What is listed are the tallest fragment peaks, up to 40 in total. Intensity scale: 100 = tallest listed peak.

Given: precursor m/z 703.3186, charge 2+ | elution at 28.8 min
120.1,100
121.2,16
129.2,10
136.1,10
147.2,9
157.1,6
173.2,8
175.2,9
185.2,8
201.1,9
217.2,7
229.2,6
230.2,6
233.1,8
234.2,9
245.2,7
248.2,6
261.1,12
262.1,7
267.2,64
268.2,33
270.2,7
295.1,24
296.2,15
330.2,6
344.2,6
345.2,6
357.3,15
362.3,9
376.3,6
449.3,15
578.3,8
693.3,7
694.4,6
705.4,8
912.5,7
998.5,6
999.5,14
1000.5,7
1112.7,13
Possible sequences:
  FFLSSMDESNTK (99%)
Mods: none | Molecular formula: C61H92N14O22S | Matched intensity: 32% | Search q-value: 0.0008 | Species: Apis mellifera | Neutral mass: 1404.623 Da | Peptide ends: one end was not made by the enzyme
Fragment annotation:
y1 +K: 147.2
y2 +T: 248.2
y3 +N: 362.3
y4 +S: 449.3
y5 +E: 578.3
y6 +D: 693.3
y9 +SSM: 998.5
b2 +FF: 295.1
y1-H2O: 129.2
y3-H2O: 344.2
y3-NH3: 345.2
a2: 267.2

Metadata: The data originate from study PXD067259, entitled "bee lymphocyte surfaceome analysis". Sample organism: Apis mellifera. Sample details: material: hemocytes; extract: cell-surface tryptic shaving peptides. Digestion: trypsin. The measurements used Orbitrap Exploris 240 as the mass spectrometer and HCD for fragmentation. Expect fragment mass errors of up to 0.5 m/z.